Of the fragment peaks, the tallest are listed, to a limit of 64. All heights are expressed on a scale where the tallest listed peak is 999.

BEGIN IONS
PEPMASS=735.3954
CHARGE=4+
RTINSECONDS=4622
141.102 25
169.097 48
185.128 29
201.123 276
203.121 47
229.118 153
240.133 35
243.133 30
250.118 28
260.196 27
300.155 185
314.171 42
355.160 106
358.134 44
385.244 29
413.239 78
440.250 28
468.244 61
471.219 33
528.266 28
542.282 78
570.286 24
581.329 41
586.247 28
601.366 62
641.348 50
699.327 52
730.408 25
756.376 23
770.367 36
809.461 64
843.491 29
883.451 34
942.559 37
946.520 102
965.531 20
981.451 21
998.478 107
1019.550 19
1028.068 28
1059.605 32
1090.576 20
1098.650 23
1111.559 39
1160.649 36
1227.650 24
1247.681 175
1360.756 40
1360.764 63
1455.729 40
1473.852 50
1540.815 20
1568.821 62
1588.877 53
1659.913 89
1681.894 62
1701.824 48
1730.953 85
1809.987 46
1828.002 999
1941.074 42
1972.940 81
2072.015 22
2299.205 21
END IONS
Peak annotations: y2 260.196; y6 601.366; y8 809.461; y9 946.520; y10 1059.605; y11 1160.649; y12 1247.681; y13 1360.764; y14 1473.852; y15 1588.877; y16 1659.913; y17 1730.953; y18 1828.002; y19 1941.074; y20++ 1028.068; b2 229.118; b3 300.155; b4 413.239; b5 542.282; b6 641.348; b7 756.376; b9 998.478; b10 1111.559; y18-H2O 1809.987; y20-NH3++ 1019.550; b9-NH3 981.451; a2 201.123; a4 385.244; internal PA-CO 141.102; internal PA 169.097; internal IA 185.128; internal PAA 240.133; internal LE 243.133; internal ALE 314.171; internal PAAD 355.160; internal DQN 358.134; internal PAADL 468.244; internal DQNI 471.219; internal PAADLL 581.329
Suggested sequence: DIALEVDQNIPAADLLSTIHAHGGNILK - 99%
PTMs: none; Calculated monoisotopic mass: 2937.5560 Da; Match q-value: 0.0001; Observed mass: 2937.552 Da

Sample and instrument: Sample from Staphylococcus aureus. Recorded for this sample: extract: insoluble protein fraction, trypsin digest. enzyme=trypsin. Mass spectrometer used: Q Exactive.